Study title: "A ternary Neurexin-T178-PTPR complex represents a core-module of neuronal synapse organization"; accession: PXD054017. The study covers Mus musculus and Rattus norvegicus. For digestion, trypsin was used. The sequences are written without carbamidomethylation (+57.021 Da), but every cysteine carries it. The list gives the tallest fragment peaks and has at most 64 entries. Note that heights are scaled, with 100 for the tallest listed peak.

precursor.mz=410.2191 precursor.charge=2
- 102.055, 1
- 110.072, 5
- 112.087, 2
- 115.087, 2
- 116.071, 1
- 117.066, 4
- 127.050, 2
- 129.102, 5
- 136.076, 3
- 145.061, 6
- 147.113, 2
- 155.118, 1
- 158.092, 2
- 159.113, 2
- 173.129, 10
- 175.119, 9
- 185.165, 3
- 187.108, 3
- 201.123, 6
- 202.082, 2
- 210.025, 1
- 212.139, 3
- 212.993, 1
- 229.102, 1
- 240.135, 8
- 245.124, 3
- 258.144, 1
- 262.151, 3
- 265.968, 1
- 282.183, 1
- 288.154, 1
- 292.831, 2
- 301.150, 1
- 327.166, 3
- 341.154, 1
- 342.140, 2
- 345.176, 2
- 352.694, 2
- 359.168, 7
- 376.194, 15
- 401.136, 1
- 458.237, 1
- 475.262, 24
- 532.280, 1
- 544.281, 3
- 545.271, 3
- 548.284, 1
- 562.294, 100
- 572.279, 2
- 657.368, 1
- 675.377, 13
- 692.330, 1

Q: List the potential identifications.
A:
#1 GSISVNSR (confident, 99%)

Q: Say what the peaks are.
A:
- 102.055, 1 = unassigned
- 110.072, 5 = unassigned
- 112.087, 2 = imm(R-NH3)
- 115.087, 2 = unassigned
- 116.071, 1 = unassigned
- 117.066, 4 = a2+
- 127.050, 2 = b2-H2O+
- 129.102, 5 = unassigned
- 136.076, 3 = unassigned
- 145.061, 6 = b2+
- 147.113, 2 = unassigned
- 155.118, 1 = unassigned
- 158.092, 2 = y1-NH3+
- 159.113, 2 = int SV-CO
- 173.129, 10 = int SI-CO
- 175.119, 9 = y1+
- 185.165, 3 = unassigned
- 187.108, 3 = int SV
- 201.123, 6 = int SI
- 202.082, 2 = int NS
- 210.025, 1 = unassigned
- 212.139, 3 = unassigned
- 212.993, 1 = unassigned
- 229.102, 1 = unassigned
- 240.135, 8 = b3-H2O+
- 245.124, 3 = y2-NH3+
- 258.144, 1 = b3+
- 262.151, 3 = y2+
- 265.968, 1 = unassigned
- 282.183, 1 = unassigned
- 288.154, 1 = int SIS
- 292.831, 2 = unassigned
- 301.150, 1 = int SVN
- 327.166, 3 = b4-H2O+
- 341.154, 1 = unassigned
- 342.140, 2 = unassigned
- 345.176, 2 = b4+
- 352.694, 2 = unassigned
- 359.168, 7 = y3-NH3+
- 376.194, 15 = y3+
- 401.136, 1 = unassigned
- 458.237, 1 = y4-NH3+
- 475.262, 24 = y4+
- 532.280, 1 = unassigned
- 544.281, 3 = y5-H2O+
- 545.271, 3 = y5-NH3+
- 548.284, 1 = unassigned
- 562.294, 100 = y5+
- 572.279, 2 = unassigned
- 657.368, 1 = y6-H2O+
- 675.377, 13 = y6+
- 692.330, 1 = unassigned